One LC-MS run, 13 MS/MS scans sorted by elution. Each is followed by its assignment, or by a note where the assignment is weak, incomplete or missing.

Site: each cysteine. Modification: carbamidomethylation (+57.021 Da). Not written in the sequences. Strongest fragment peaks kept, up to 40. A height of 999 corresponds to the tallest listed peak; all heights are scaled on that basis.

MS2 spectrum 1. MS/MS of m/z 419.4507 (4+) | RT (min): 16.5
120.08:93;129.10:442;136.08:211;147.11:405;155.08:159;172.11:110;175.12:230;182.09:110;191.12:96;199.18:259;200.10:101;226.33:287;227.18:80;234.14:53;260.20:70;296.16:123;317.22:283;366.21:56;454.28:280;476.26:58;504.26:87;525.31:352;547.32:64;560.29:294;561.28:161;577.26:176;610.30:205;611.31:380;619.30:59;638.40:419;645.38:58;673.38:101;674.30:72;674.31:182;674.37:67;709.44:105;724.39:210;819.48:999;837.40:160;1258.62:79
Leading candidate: ESAEEKPKDAADGEAK [low, 60%]
Assigned peaks:
mz,ion
129.10,y1-H2O
147.11,y1
674.30,b6
1258.62,y12
Further peaks fit a co-eluting peptide: QALAHGLK (2+), giving b2 200.10, y2 260.20, y3 317.22, y4 454.28, y5 525.31, y6 638.40, y7 709.44

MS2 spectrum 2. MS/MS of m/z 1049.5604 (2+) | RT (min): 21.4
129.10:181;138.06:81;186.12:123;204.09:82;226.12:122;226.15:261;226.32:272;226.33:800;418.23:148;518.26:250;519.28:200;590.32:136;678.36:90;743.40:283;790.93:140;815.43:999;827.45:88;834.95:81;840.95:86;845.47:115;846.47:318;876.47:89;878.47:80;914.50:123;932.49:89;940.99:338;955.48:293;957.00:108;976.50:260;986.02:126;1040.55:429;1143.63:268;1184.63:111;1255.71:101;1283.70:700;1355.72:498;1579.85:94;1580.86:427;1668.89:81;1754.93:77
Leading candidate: GKSASSPKPDTKVPQATAEAK [very high, 99%]
PTMs: none; Chemical formula: C89H152N26O32; Calculated mass: 2097.1066 Da; Backbone bonds with an ion: 13 of 20; Protein match: Cell cycle exit and neuronal differentiation protein 1 (Cend1, Q5FVI4)
Assigned peaks:
mz,ion
129.10,y1-H2O
186.12,b2
226.12,internal PQ
226.15,internal PK
418.23,y4
518.26,b6
519.28,y5
590.32,y6
678.36,y13^2
743.40,b8
790.93,y15^2
815.43,y8
840.95,b17^2
876.47,b18^2
914.50,y9
932.49,b19-NH3^2
940.99,b19^2
955.48,b10
957.00,y19^2
976.50,b20^2
1040.55,precursor-H2O^2
1143.63,y11
1184.63,b12
1283.70,b13
1355.72,y13
1579.85,b16
1580.86,y15
1754.93,y17

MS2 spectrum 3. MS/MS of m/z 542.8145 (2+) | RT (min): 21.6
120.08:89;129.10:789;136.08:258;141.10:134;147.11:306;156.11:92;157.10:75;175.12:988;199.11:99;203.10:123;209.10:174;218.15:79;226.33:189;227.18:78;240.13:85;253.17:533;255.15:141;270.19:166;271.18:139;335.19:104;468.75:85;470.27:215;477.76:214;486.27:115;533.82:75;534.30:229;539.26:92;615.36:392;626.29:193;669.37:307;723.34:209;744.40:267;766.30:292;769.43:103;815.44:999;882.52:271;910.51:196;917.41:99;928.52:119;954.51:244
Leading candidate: LRAEAQQLR [very high, 99%]
PTMs: none; Chemical formula: C45H81N17O14; Calculated mass: 1083.6149 Da; Backbone bonds with an ion: 6 of 8; Protein match: Hsp90 co-chaperone Cdc37 (Cdc37, Q63692)
Assigned peaks:
mz,ion
175.12,y1
253.17,b2-NH3
270.19,b2
271.18,y2-NH3
335.19,b6^2
470.27,b4
477.76,y8-NH3^2
486.27,y8^2
534.30,precursor-NH3^2
615.36,y5
669.37,b6
744.40,y6
815.44,y7
882.52,a8
910.51,b8
954.51,y8-NH3

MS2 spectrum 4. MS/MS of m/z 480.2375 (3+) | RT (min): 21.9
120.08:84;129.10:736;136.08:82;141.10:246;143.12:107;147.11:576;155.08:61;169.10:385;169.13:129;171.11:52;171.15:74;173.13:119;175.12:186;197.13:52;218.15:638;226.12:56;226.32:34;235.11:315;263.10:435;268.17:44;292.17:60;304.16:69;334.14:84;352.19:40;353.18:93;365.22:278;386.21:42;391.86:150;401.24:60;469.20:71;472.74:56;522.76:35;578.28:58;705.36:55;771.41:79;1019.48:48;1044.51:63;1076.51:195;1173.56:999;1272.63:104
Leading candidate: AVTPSHTGAPTDER [low, 55%] / TEKAEKSSSTDQK [very low, 5%]
Another sequence also explains some of the peaks.
Assigned peaks, taking the likeliest candidate:
mz,ion
143.12,a2
171.11,b2
175.12,y1
304.16,y2

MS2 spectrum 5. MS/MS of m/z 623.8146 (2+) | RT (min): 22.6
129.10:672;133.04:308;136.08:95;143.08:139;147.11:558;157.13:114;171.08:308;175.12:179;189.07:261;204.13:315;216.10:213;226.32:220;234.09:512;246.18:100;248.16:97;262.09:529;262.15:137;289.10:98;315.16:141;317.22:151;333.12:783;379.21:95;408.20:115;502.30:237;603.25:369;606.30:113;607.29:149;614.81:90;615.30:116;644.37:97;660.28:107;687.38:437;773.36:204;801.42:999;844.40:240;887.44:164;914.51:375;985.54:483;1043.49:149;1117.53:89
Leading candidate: CTAINGQGQAVK [very high, 98%]
PTMs: only the fixed ones; Chemical formula: C50H87N17O18S; Calculated mass: 1245.6136 Da; Backbone bonds with an ion: 8 of 11; Protein match: Intercellular adhesion molecule 5 (Icam5, D4A435)
Assigned peaks:
mz,ion
129.10,y1-H2O
133.04,a1
147.11,y1
234.09,a2
246.18,y2
262.09,b2
317.22,y3
333.12,b3
502.30,y5
614.81,precursor-H2O^2
615.30,precursor-NH3^2
687.38,y7
801.42,y8
914.51,y9
985.54,y10

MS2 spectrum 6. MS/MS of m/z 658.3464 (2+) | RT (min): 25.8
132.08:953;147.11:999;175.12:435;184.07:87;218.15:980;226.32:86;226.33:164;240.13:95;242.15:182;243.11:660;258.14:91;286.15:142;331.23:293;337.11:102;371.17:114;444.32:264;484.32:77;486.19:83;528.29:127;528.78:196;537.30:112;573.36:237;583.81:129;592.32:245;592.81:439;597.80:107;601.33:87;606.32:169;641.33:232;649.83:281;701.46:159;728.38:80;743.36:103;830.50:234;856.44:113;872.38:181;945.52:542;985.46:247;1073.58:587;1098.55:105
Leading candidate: NQQDEKELLAK [very high, 99%]
PTMs: none; Chemical formula: C55H94N16O21; Calculated mass: 1314.6779 Da; Backbone bonds with an ion: 10 of 10; Protein match: Microtubule-associated protein 2 (Map2, P15146)
Assigned peaks:
mz,ion
147.11,y1
218.15,y2
240.13,internal EK-H2O
243.11,b2
258.14,internal EK
331.23,y3
371.17,b3
444.32,y4
484.32,internal KELL
486.19,b4
528.29,y9-H2O^2
528.78,y9-NH3^2
537.30,y9^2
573.36,y5
592.32,y10-H2O^2
592.81,y10-NH3^2
601.33,y10^2
649.83,precursor-NH3^2
701.46,y6
830.50,y7
872.38,b7
945.52,y8
985.46,b8
1073.58,y9
1098.55,b9

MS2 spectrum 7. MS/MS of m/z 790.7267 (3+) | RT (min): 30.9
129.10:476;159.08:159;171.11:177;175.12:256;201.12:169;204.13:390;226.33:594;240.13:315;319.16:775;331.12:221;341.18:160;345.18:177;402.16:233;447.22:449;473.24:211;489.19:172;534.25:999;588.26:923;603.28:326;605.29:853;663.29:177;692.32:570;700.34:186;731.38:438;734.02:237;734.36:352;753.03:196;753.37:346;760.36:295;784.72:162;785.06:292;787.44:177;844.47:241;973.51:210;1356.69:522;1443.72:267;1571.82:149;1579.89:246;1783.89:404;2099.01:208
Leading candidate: LGTGGGGSPDKSPSAQELKEQGNR [high, 90%]
PTMs: none; Chemical formula: C96H160N32O38; Calculated mass: 2369.1571 Da; Backbone bonds with an ion: 12 of 23; Protein match: E3 ubiquitin-protein ligase CHIP (Stub1, A6HD62)
Assigned peaks:
mz,ion
171.11,b2
175.12,y1
341.18,internal PDK
603.28,y5
700.34,y21^3
731.38,y6
734.02,y22^3
734.36,y22^3 M+1
753.03,y23^3
753.37,y23^3 M+1
784.72,precursor-H2O^3
785.06,precursor-NH3^3
844.47,y7
973.51,y8
1356.69,y12
1443.72,y13
1571.82,y14
1783.89,y16
2099.01,y21

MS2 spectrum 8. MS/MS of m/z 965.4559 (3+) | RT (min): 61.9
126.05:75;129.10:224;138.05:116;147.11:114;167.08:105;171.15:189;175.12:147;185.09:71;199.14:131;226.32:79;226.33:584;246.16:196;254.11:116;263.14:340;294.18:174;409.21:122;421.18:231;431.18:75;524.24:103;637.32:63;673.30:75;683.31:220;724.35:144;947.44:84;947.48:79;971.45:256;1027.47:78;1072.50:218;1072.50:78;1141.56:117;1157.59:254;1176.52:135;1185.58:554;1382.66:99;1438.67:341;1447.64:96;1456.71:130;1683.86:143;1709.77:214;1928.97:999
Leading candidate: VVGGRENGSDTLPSSPGSGDQTLPDHAPF [high, 90%]
PTMs: none; Chemical formula: C122H188N36O46; Calculated mass: 2893.3478 Da; Backbone bonds with an ion: 7 of 28; Protein match: Tumor protein D54 (Tpd52l2, Q6PCT3)
Assigned peaks:
mz,ion
171.15,a2
199.14,b2
263.14,y2
421.18,internal PDHA
683.31,y6
971.45,b10
1072.50,b11
1157.59,a12
1185.58,b12
1438.67,y14
1456.71,b15
1709.77,y17

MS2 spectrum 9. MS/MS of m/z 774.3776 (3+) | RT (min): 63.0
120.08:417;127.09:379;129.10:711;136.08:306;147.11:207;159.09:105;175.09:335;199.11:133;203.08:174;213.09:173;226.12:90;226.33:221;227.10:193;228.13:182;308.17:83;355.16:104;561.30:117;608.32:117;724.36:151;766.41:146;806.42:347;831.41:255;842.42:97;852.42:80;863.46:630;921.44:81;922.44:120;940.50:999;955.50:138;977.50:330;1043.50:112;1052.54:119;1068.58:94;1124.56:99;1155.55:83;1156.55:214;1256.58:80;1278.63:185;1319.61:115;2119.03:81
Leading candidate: VAHFTFQPDPESLQYGQTQK [high, 90%]
PTMs: none; Chemical formula: C105H153N27O33; Calculated mass: 2320.1124 Da; Backbone bonds with an ion: 8 of 19
Assigned peaks:
mz,ion
120.08,F immonium
129.10,y1-H2O
136.08,Y immonium
147.11,y1
308.17,b3
561.30,y5
724.36,y6
831.41,b7
852.42,y7
1043.50,b9
1052.54,y9
1278.63,y11

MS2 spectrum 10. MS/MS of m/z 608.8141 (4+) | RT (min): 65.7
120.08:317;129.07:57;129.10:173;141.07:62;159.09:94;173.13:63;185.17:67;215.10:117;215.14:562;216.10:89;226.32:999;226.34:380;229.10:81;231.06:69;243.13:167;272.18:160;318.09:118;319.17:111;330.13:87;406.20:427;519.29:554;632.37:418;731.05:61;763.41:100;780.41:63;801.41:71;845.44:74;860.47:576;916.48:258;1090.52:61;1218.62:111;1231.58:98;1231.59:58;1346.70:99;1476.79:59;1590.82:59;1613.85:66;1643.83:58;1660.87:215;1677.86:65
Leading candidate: ELVDDSITNVKKDDPMLLSSGR [very high, 99%]
PTMs: none; Chemical formula: C102H174N28O38S; Calculated mass: 2431.2265 Da; Backbone bonds with an ion: 12 of 21; Protein match: Protein-L-isoaspartate(D-aspartate) O-methyltransferase (Pcmt1, P22062)
Assigned peaks:
mz,ion
215.10,internal VD
215.14,a2
216.10,internal TN
229.10,internal PM
231.06,internal DD
243.13,b2
318.09,internal DDS
319.17,y3
330.13,internal VDD
406.20,y4
519.29,y5
632.37,y6
763.41,y7
780.41,y14^2
860.47,y8
1090.52,y10
1218.62,y11
1346.70,y12
1660.87,y15

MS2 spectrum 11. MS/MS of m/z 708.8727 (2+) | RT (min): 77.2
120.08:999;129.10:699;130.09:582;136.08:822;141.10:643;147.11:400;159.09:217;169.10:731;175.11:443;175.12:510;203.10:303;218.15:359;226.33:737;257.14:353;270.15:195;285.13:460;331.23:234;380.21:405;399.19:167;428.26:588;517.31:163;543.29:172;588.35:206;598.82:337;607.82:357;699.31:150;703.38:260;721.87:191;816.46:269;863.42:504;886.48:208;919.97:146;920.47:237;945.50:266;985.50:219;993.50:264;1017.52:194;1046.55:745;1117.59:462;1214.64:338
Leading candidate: TTPATELDAWLAK [very high, 99%]
PTMs: none; Chemical formula: C64H101N15O21; Calculated mass: 1415.7296 Da; Backbone bonds with an ion: 11 of 12; Protein match: UPF0696 protein C11orf68 homolog (Bles03, Q566Q8)
Assigned peaks:
mz,ion
129.10,y1-H2O
130.09,y1-NH3
147.11,y1
159.09,W immonium
175.11,a2
203.10,b2
218.15,y2
270.15,internal TPA
331.23,y3
399.19,internal PATE
517.31,y4
588.35,y5
598.82,y11-H2O^2
607.82,y11^2
703.38,y6
816.46,y7
945.50,y8
1046.55,y9
1117.59,y10
1214.64,y11

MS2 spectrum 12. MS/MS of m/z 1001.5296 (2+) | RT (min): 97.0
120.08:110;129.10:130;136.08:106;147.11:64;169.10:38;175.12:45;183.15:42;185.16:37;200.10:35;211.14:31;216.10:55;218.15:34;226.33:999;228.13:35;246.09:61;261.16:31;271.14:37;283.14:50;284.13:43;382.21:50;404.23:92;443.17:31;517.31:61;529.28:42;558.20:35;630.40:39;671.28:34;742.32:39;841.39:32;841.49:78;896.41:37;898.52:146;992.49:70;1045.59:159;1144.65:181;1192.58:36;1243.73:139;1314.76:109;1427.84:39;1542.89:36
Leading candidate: MNNTNLAVVFGPNLLWAK [very high, 99%]
PTMs: none; Chemical formula: C92H144N24O24S; Calculated mass: 2001.0506 Da; Backbone bonds with an ion: 13 of 17; Protein match: Rho GTPase activating protein 1 (Arhgap1, A0A0G2JYR5)
Assigned peaks:
mz,ion
120.08,F immonium
129.10,y1-H2O
147.11,y1
216.10,internal NT
218.15,y2
228.13,internal NL
246.09,b2
382.21,internal GPNL
404.23,y3
443.17,b4-H2O
517.31,y4
558.20,b5-NH3
630.40,y5
671.28,b6-NH3
742.32,b7-NH3
841.39,b8-NH3
841.49,y7
898.52,y8
1045.59,y9
1144.65,y10
1243.73,y11
1314.76,y12
1427.84,y13

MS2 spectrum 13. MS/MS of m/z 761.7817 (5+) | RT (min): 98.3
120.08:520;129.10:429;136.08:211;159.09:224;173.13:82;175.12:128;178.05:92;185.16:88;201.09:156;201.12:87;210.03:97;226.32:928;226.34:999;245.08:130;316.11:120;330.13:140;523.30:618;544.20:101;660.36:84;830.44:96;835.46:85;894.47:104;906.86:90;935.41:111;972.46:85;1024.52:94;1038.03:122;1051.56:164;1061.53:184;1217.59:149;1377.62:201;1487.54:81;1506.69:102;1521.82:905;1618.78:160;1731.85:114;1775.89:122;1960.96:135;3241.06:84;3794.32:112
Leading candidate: IEQKYDADLENKLVDWIILQCAEDIEHPPPGR [high, 90%]
PTMs: only the fixed ones; Chemical formula: C169H262N44O54S; Calculated mass: 3803.8829 Da; Backbone bonds with an ion: 9 of 31; Protein match: Transgelin-3 (Tagln3, P37805)
Assigned peaks:
mz,ion
136.08,Y immonium
159.09,W immonium
175.12,y1
316.11,internal AED
523.30,y5
660.36,y6
830.44,b14^2
972.46,b16-NH3^2
1217.59,y11
1377.62,y12
1618.78,y14
1731.85,y15
1960.96,b16

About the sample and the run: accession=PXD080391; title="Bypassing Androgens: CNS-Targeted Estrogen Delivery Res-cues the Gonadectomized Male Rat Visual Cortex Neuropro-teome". Taxon: Rattus norvegicus. The study asks how androgen deprivation by orchiectomy changes the visual cortex proteome of male Brown Norway rats. It also tests whether brain-targeted estradiol delivery from DHED prodrug eye drops reverses these changes. The discovery comparison is intact (naive) versus orchiectomized rats, n=5 each; a second set compares orchiectomized rats given DHED or vehicle eye drops for 21 days. Experimental condition: strain: Brown Norway; material: visual cortex; treatment: orchiectomy. Proteins were proteolysed with trypsin. These spectra were measured on Orbitrap Exploris 480.